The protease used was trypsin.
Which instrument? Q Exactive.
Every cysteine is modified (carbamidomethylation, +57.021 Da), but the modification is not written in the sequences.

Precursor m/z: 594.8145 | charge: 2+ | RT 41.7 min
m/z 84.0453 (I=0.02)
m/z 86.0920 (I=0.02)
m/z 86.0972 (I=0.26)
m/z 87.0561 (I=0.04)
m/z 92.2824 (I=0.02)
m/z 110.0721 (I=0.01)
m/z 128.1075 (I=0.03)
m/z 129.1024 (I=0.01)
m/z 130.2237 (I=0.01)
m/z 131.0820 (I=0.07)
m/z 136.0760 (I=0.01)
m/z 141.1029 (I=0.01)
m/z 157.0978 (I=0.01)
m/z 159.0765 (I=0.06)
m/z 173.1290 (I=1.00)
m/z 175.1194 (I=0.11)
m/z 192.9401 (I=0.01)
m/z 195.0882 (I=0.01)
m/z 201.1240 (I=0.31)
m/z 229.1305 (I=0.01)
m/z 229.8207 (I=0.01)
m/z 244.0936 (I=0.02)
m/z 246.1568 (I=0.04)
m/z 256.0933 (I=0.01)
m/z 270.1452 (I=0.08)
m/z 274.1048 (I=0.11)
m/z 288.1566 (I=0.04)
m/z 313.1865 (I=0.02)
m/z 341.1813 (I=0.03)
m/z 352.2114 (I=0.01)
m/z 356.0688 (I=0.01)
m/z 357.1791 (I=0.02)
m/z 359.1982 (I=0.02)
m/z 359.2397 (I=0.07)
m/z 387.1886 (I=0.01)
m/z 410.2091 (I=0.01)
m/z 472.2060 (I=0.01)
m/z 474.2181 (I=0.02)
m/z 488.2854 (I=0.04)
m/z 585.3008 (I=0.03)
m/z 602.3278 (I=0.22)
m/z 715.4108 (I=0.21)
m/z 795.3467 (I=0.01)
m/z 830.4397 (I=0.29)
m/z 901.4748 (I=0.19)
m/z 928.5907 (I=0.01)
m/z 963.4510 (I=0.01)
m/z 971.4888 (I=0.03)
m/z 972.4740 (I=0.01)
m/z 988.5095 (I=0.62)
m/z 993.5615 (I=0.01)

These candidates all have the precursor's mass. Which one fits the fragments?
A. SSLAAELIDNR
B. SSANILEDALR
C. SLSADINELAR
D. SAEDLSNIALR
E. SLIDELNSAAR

Choose C, SLSADINELAR. Matched ions (b and y): 5 for A, 2 for B, 12 for C, 3 for D and 4 for E.

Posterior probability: 99%
Ion assignments: {"173.1290": "a_2", "988.5095": "y_9", "201.1240": "b_2", "830.4397": "y_7", "86.0972": "imm(L/I)", "602.3278": "y_5", "715.4108": "y_6", "901.4748": "y_8", "175.1194": "y_1", "274.1048": "SAD internal", "270.1452": "b_3-H2O", "131.0820": "SA-CO internal", "359.2397": "y_3", "159.0765": "SA internal", "488.2854": "y_4", "288.1566": "b_3", "87.0561": "imm(N)", "246.1568": "y_2", "971.4888": "y_9-NH3", "585.3008": "y_5-NH3", "341.1813": "b_4-H2O", "357.1791": "INE internal", "244.0936": "NE internal", "84.0453": "imm(E-H2O)", "474.2181": "b_5", "256.0933": "SAD-H2O internal", "387.1886": "LSAD internal", "229.1305": "y_2-NH3", "472.2060": "DINE internal"}